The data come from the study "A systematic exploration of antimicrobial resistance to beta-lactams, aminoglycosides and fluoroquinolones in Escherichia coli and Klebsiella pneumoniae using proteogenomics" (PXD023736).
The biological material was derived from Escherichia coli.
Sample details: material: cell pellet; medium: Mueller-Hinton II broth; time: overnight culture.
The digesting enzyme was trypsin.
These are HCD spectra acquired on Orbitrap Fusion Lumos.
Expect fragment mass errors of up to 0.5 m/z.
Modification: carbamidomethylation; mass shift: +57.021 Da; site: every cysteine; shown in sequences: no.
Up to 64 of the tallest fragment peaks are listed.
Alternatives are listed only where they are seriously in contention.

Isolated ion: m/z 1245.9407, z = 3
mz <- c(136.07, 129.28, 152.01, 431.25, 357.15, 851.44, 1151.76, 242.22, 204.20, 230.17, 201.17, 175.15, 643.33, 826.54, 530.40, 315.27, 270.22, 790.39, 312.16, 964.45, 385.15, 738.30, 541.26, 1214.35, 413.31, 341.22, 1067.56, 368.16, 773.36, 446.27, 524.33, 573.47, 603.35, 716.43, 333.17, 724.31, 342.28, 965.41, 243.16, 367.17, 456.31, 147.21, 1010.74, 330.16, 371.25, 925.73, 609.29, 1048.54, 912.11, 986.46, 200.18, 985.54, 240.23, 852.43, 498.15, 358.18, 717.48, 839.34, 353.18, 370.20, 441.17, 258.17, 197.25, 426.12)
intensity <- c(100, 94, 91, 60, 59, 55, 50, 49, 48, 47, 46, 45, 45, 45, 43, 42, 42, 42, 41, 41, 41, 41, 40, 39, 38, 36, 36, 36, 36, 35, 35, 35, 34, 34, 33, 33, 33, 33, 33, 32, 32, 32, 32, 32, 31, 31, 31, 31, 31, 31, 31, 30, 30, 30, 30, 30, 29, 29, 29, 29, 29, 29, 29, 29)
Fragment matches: 147.21: y1 +K | 204.20: y2 +G | 333.17: y3 +E | 446.27: y4 +L | 609.29: y5 +Y | 724.31: y6 +D | 839.34: y7 +D | 200.18: b2 +KA | 826.54: b8 | 1067.56: b20++ | 370.20: a4 | 441.17: a5 | 136.07: immonium Y
Hits:
#1 KAPTADLEDDRPSLPDEVALGVTYDNIDDYLEGK at M+1 | 85%
#2 something else | 15%
Mods: none; Calculated monoisotopic mass: 3733.7847 Da; Cleavages seen: 10 of 33; From protein: NH(3)-dependent NAD(+) synthetase (nadE, Q8XDZ9); Location: 208-241; Protein's organism: Escherichia coli; Precursor neutral mass: 3734.800 Da (M+1 peak); Residues whose order the peaks leave open: K1-A2, P3-E8, D9-L20, G21-I27